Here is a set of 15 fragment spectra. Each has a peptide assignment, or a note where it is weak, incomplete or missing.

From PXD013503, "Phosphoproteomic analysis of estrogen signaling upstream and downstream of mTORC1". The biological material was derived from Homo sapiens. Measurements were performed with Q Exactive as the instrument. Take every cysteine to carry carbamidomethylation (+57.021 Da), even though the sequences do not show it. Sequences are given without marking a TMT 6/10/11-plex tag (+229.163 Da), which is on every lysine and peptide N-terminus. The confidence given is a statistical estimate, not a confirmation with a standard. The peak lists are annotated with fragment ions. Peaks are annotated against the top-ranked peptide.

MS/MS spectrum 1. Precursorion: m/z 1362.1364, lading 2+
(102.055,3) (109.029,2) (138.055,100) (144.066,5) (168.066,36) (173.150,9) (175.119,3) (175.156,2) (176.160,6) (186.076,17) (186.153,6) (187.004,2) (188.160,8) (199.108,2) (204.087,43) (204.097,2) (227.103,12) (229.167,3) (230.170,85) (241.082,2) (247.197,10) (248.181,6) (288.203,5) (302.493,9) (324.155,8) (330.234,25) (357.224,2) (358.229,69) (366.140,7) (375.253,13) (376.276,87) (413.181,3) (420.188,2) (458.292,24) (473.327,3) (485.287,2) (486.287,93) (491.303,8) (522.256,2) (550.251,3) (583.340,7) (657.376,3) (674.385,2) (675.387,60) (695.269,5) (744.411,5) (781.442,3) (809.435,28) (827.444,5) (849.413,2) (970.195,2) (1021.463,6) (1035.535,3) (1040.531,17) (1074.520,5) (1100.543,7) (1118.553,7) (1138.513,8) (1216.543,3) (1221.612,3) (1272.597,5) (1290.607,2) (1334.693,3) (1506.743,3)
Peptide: none found

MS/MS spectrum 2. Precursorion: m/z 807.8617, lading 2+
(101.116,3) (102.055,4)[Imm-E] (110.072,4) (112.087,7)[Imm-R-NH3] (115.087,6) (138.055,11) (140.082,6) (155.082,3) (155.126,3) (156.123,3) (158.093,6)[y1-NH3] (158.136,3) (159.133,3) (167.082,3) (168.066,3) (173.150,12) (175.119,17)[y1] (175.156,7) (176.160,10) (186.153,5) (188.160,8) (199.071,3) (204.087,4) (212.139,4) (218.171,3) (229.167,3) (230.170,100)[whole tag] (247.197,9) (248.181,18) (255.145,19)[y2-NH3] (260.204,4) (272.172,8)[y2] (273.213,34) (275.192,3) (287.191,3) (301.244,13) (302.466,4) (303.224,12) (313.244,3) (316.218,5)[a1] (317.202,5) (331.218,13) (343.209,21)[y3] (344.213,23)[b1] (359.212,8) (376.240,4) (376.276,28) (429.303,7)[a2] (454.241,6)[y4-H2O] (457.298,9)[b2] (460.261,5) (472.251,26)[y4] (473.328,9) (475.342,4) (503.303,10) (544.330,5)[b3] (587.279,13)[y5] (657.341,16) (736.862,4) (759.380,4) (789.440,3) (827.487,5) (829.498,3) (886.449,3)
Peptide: NLSS(+79.97)TTDDEAPR
Conf.: 60%
Other contenders: NLSST(+79.97)TDDEAPR (prob. 25%); NLSSTT(+79.97)DDEAPR (prob. 15%)

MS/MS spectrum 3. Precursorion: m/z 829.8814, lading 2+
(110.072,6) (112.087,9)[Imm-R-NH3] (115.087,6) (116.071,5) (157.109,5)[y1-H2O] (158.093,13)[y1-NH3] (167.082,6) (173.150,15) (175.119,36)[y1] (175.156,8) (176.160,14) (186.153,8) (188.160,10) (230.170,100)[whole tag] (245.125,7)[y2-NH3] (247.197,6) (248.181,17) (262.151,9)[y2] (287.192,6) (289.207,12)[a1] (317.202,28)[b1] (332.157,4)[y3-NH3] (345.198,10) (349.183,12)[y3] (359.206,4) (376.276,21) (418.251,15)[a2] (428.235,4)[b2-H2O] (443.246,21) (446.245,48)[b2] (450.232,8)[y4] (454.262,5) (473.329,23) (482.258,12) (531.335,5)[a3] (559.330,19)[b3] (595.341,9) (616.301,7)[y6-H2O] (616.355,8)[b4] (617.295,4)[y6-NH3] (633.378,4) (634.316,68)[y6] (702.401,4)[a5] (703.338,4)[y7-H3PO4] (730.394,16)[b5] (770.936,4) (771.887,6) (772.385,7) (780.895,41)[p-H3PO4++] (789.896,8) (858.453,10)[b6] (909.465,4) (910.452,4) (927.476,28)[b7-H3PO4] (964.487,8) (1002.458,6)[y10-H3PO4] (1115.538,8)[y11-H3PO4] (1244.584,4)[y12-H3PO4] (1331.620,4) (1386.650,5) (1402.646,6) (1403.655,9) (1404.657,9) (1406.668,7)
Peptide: SELGNQS(+79.97)PSTSSR
Conf.: 99%
Other contenders: none

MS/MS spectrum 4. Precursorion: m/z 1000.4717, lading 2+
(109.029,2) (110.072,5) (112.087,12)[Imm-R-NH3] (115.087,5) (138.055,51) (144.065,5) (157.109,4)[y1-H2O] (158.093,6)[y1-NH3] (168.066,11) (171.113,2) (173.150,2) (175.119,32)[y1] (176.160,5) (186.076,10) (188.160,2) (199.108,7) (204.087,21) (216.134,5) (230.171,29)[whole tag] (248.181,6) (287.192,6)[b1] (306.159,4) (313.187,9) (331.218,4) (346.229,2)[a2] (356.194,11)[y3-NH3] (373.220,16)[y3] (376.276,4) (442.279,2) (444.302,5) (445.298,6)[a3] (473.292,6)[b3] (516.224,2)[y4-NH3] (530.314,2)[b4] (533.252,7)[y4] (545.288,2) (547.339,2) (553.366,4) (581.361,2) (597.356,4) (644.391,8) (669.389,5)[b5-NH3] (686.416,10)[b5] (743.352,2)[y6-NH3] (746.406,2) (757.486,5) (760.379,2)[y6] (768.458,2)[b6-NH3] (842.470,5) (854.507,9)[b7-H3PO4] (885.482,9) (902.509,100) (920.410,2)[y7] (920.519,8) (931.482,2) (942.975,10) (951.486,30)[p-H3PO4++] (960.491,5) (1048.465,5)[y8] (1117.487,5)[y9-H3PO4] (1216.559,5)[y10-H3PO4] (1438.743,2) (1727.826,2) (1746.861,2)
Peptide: GSVGRVS(+79.97)QCNLCPTR
Conf.: 99%
Other contenders: none

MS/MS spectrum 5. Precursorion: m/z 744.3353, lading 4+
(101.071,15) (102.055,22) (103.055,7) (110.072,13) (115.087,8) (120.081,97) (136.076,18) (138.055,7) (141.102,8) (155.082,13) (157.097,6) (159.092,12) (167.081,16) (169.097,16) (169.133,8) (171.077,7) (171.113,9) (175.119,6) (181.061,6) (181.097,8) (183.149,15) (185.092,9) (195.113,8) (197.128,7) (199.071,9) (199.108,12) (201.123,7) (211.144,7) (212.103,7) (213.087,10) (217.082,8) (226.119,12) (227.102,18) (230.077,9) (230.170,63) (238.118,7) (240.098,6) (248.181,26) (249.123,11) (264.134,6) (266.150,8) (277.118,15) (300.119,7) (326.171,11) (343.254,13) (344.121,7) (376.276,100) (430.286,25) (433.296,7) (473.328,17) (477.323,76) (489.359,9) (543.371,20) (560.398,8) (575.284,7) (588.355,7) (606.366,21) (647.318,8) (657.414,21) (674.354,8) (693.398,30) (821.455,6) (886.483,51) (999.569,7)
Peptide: no confident match

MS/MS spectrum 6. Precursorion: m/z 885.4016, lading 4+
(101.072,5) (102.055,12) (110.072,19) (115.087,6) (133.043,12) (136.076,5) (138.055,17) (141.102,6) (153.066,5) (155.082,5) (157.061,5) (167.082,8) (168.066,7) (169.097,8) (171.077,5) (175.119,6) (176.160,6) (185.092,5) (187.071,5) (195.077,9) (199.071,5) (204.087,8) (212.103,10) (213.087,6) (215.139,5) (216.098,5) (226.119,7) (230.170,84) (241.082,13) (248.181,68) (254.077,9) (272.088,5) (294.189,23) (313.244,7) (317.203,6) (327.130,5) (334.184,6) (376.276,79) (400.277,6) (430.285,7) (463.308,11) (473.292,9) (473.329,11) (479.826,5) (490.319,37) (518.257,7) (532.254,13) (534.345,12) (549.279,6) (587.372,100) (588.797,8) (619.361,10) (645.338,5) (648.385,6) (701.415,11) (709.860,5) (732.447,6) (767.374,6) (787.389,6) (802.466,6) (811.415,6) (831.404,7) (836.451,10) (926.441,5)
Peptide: none found

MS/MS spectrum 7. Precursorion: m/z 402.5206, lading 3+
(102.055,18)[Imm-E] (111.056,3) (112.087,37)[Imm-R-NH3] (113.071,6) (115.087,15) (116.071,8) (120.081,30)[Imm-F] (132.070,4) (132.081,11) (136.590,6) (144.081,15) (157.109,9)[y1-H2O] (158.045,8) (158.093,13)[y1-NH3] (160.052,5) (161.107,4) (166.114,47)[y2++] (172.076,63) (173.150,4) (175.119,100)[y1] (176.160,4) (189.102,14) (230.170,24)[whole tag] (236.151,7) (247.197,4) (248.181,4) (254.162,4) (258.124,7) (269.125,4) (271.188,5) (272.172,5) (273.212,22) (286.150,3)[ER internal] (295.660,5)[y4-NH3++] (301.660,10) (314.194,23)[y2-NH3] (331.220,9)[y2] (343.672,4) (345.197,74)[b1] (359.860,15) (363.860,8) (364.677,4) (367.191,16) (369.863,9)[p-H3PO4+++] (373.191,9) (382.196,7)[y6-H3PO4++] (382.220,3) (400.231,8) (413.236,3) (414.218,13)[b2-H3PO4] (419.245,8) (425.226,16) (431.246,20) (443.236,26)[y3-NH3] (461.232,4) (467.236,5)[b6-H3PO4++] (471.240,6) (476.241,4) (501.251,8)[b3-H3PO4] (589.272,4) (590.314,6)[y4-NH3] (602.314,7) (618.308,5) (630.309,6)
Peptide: DS(+79.97)SFERR
Conf.: 75%
Other contenders: DSS(+79.97)FERR (prob. 25%)

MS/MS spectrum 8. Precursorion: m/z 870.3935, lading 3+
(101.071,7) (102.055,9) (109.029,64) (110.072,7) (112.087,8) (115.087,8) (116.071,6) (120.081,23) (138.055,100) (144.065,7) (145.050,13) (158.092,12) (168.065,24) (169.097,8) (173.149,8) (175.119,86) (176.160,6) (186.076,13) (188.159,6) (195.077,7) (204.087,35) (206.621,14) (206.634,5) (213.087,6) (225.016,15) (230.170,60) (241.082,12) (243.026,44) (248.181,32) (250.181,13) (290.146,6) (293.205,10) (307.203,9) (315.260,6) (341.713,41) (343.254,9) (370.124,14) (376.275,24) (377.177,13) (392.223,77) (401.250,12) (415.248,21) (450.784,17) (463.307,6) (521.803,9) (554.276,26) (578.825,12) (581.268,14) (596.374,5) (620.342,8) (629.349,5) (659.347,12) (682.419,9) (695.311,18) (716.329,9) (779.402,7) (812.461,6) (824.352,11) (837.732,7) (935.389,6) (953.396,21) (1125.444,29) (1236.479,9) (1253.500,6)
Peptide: unassigned

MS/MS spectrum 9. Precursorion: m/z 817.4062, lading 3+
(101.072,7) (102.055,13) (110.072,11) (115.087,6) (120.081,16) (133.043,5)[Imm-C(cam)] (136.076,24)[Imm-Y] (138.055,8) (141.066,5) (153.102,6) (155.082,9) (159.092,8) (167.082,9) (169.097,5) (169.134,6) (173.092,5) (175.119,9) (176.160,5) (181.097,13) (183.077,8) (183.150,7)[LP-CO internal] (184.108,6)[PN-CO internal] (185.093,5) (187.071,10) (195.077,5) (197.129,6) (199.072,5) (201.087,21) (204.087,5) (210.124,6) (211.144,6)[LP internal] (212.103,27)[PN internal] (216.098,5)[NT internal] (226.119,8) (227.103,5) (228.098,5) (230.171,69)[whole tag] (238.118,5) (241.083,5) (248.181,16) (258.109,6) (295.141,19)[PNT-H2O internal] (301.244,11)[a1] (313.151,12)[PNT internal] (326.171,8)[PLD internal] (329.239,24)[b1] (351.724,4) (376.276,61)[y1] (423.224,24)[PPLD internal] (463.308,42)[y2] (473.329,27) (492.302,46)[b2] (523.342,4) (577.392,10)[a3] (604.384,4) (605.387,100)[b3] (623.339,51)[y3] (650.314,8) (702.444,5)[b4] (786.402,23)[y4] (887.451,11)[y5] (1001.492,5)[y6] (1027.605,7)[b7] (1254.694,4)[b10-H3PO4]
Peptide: VYLPPLDSGT(+79.97)PNTYCSK
Conf.: 65%
Other contenders: VYLPPLDS(+79.97)GTPNTYCSK (prob. 30%)

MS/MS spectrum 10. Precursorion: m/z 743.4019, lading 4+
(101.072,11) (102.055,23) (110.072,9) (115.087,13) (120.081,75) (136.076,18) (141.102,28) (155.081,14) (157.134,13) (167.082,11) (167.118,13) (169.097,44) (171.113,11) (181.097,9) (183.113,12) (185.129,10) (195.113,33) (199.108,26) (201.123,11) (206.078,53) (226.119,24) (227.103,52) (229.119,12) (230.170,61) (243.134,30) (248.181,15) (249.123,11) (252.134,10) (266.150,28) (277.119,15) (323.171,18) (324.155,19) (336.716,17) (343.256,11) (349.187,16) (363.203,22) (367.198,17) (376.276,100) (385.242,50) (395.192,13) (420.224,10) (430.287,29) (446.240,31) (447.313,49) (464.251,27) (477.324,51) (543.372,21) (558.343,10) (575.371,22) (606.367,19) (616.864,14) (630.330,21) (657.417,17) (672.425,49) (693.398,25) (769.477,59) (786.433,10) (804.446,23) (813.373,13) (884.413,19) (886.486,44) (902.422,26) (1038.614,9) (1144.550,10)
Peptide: unknown

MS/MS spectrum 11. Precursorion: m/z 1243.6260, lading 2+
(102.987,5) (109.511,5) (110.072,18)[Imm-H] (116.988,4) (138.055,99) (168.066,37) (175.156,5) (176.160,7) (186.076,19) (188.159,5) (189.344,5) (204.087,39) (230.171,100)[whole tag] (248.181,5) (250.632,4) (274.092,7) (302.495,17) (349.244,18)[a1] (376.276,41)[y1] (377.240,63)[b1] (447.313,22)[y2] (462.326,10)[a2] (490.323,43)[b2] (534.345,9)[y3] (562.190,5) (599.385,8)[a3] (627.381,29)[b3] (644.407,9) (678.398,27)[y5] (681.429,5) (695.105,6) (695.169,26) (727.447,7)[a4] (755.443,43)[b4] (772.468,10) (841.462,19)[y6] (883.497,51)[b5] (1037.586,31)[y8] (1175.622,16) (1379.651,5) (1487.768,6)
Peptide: FIHQQPQSSS(+79.97)PVYGSSAK
Conf.: 60%
Other contenders: FIHQQPQSS(+79.97)SPVYGSSAK (prob. 20%); FIHQQPQS(+79.97)SSPVYGSSAK (prob. 15%)

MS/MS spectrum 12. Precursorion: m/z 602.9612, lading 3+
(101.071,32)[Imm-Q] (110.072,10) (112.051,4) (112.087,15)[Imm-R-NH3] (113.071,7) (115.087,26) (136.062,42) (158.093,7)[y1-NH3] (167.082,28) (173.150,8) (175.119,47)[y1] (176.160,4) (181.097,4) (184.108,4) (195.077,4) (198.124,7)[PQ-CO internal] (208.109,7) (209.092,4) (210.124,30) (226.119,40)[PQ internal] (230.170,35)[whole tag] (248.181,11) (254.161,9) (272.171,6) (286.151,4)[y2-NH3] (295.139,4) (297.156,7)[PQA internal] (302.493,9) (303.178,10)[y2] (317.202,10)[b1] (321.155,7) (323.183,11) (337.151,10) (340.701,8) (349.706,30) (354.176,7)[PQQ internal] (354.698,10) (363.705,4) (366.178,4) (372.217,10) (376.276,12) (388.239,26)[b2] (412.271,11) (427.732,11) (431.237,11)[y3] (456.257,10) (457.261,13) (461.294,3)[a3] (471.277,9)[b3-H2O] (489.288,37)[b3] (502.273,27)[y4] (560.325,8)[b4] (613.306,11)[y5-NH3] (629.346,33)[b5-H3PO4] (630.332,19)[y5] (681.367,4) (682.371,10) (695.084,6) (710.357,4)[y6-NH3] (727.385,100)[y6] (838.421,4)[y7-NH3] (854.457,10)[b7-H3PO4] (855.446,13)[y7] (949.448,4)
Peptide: SATAS(+79.97)PQQPQAQQR
Conf.: 99%
Other contenders: none

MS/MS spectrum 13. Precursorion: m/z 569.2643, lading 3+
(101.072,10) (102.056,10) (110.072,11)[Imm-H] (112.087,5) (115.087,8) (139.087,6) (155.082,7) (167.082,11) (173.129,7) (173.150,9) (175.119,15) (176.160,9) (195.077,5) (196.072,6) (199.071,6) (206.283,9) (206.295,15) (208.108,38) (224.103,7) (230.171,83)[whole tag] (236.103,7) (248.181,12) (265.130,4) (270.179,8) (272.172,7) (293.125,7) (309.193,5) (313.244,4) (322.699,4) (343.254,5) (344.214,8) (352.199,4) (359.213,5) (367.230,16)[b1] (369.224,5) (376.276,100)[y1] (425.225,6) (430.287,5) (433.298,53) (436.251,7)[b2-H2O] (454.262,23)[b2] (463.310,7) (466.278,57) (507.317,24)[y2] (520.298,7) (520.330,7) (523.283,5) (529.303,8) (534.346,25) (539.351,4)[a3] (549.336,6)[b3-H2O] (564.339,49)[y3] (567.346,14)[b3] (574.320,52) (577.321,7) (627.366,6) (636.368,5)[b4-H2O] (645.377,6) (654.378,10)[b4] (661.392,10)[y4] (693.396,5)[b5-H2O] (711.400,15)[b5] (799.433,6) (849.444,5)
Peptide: HSLSGS(+79.97)S(+79.97)PGMK
Conf.: 98%
Other contenders: none

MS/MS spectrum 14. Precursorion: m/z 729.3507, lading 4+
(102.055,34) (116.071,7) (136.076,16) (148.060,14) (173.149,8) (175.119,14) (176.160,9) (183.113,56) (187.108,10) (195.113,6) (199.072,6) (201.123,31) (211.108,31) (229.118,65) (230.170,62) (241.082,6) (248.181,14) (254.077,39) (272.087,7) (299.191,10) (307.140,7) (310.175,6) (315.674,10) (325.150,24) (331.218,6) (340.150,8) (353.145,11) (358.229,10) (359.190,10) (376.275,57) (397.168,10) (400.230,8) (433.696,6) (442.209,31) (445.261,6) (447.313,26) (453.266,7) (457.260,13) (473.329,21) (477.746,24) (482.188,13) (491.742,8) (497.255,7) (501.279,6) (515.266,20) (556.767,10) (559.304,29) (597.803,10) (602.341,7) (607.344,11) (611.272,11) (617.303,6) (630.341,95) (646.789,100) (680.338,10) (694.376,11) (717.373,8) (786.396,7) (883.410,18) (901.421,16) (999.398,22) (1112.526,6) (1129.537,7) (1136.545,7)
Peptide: unassigned

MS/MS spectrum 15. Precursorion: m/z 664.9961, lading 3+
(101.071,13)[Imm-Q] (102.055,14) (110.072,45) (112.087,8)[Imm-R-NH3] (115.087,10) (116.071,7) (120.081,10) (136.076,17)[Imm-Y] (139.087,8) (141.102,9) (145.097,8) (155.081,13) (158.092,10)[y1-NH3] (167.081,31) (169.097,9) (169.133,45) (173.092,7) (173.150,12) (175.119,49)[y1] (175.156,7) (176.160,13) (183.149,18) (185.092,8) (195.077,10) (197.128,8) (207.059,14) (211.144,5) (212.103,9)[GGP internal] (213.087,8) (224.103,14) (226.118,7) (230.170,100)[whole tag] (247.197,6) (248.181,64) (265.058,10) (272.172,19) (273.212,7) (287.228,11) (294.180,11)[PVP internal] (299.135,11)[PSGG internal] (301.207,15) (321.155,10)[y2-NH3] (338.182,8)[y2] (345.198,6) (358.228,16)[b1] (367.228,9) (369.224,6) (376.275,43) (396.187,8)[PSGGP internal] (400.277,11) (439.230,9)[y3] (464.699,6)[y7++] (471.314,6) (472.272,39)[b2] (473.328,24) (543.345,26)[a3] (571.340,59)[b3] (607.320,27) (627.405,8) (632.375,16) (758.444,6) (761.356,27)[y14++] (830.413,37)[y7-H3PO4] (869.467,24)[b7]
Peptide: QNVPSGGPVPS(+79.97)PQTYR
Conf.: 95%
Other contenders: none